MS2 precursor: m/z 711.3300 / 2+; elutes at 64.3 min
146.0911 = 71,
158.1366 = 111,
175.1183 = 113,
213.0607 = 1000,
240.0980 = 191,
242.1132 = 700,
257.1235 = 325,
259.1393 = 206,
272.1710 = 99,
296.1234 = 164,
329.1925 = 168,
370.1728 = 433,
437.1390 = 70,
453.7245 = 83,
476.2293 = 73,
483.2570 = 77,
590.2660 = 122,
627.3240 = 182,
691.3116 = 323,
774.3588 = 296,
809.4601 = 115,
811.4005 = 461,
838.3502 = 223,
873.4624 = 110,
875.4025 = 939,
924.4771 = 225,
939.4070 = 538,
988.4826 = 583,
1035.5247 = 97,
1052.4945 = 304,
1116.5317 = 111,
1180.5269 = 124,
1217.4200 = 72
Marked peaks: 175.1183 -> y(1) +R, 272.1710 -> y(2) +P, 329.1925 -> y(3) +G, 476.2293 -> y(4) +M[+15.9949], 590.2660 -> y(5) +N, 691.3116 -> y(6) +T, 838.3502 -> y(7) +M[+15.9949], 939.4070 -> y(8) +T, 1052.4945 -> y(9) +L, 1180.5269 -> y(10) +Q, 242.1132 -> b(2) +[+42.0106]-AQ, 370.1728 -> b(3) +Q, 483.2570 -> b(4) +L, 627.3240 -> y(6)-64, 774.3588 -> y(7)-64, 875.4025 -> y(8)-64, 988.4826 -> y(9)-64
Peptide call: [+42.0106]-AQQLTM[+15.9949]TNM[+15.9949]GPR
Probability correct: 99%
Other candidates: none close
Formula: C56H96N18O21S2 | Theoretical neutral mass: 1420.6439 Da | Precursor mass error: +1.1 ppm | Bonds covered: 10 of 11 | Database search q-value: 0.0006 | Neutral mass: 1420.645 Da | Order taken from the database: A1-Q2

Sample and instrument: Species sampled: Chlamydomonas reinhardtii. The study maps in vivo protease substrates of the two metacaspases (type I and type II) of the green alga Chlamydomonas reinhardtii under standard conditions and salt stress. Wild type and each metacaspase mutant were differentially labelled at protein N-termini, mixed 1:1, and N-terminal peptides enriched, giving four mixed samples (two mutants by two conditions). Cell lysis, protein N-termini and lysines butyrylated with light (wild type) or heavy 13C4 (mutant) NHS-butyrate, 1:1 mixing, ArgC-like trypsin digestion, SCX N-terminal peptide enrichment, methionine oxidation; nanoLC C18, Q Exactive HF DDA top-8. Proteins were proteolysed with trypsin. Source instrument: Q Exactive HF.